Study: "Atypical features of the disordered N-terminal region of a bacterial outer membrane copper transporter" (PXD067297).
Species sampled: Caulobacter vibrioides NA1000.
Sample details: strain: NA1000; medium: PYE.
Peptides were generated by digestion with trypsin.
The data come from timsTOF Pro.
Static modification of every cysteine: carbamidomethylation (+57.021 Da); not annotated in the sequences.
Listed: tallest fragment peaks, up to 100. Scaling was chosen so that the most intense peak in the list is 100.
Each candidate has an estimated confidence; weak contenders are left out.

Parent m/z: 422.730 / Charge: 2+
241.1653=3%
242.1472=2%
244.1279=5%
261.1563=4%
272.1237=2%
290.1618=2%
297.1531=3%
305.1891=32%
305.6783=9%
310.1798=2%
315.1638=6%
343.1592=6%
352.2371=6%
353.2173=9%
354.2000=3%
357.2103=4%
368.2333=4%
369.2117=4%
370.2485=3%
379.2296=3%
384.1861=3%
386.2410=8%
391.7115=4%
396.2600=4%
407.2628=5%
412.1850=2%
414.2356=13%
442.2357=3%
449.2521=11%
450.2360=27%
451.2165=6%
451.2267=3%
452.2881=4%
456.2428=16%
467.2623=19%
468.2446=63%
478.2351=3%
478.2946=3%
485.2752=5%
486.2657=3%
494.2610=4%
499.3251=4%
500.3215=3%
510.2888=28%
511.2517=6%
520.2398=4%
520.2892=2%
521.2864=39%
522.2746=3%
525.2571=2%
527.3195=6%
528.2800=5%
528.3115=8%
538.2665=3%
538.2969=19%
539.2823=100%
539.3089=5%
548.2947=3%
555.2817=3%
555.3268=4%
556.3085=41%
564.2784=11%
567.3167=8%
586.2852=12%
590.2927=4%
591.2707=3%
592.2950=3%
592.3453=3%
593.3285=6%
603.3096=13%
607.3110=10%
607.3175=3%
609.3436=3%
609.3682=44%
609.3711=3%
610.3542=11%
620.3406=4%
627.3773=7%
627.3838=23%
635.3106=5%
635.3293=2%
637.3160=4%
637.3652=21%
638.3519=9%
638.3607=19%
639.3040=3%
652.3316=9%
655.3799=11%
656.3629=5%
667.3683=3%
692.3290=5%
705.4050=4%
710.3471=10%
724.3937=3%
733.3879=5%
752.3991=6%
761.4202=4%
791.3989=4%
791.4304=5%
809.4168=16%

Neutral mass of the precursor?
Using (m/z − 1.00728) × 2, the mass is 843.445 Da.

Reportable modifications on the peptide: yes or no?
The answer is no.

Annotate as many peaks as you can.
603.31 y6; 242.15 b2 +QL; 370.25 b3 +K; 485.28 b4 +D; 556.31 b5 +A; 655.38 b6 +V; 272.12 y3-NH3; 343.16 y4-NH3; 586.29 y6-NH3; 352.24 b3-H2O; 353.22 b3-NH3; 467.26 b4-H2O; 468.24 b4-NH3; 538.30 b5-H2O; 539.28 b5-NH3; 637.37 b6-H2O; 638.35 b6-NH3; 752.40 b7-NH3; 528.31 a5; 627.38 a6; 414.24 int(KDAV)

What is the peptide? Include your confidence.
QLKDAVNG, secure, 98%

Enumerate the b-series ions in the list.
b2, b3, b4, b5 and b6.

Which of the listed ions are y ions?
y6.

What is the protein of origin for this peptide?
DNA-binding protein HU (CCNA_02416, A0A0H3CAE3), residues 85 to 92.

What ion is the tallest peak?
m/z 539.2823 = b5-NH3; the first 5 residues (QLKDA), charge 1+ after loss of ammonia.